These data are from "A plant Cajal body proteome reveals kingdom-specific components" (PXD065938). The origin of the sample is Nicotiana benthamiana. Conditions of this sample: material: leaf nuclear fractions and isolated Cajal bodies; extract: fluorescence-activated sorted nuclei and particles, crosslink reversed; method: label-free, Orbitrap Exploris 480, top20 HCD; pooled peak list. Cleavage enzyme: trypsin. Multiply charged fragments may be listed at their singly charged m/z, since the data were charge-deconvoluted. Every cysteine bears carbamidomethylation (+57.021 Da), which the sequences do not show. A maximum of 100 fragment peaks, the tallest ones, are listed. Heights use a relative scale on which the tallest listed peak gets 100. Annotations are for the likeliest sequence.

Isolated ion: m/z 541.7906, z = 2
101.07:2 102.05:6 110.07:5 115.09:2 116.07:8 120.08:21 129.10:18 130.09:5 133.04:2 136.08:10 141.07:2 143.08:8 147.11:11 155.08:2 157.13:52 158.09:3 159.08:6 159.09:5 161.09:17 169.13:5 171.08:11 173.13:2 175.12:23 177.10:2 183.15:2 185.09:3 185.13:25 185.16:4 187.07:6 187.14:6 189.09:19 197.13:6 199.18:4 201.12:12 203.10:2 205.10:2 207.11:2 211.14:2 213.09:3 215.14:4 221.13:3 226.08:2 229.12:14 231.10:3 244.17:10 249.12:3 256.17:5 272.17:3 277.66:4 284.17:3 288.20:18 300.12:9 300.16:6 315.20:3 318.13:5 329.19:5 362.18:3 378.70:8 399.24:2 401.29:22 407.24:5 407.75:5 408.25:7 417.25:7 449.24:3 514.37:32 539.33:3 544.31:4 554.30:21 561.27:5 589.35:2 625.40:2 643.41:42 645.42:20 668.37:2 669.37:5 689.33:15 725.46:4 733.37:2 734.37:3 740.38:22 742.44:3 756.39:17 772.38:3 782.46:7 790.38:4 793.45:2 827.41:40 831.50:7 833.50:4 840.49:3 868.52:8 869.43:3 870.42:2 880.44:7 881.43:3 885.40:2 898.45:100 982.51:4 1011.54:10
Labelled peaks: 102.05: imm E, 110.07: imm H, 157.13: a2, 158.09: y1-NH3, 159.09: imm W, 175.12: y1, 185.13: b2, 256.17: b3, 277.66: y4(2+), 288.20: y2, 362.18: y5-NH3(2+), 417.25: y3, 554.30: y4, 740.38: y5, 827.41: y6, 880.44: y7-H2O, 881.43: y7-NH3, 898.45: y7, 1011.54: y8
Potential peptides:
  AIASWHEIR, probability 99%
PTMs: none; Error: -0.2 ppm; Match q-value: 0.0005; Precursor neutral mass: 1081.567 Da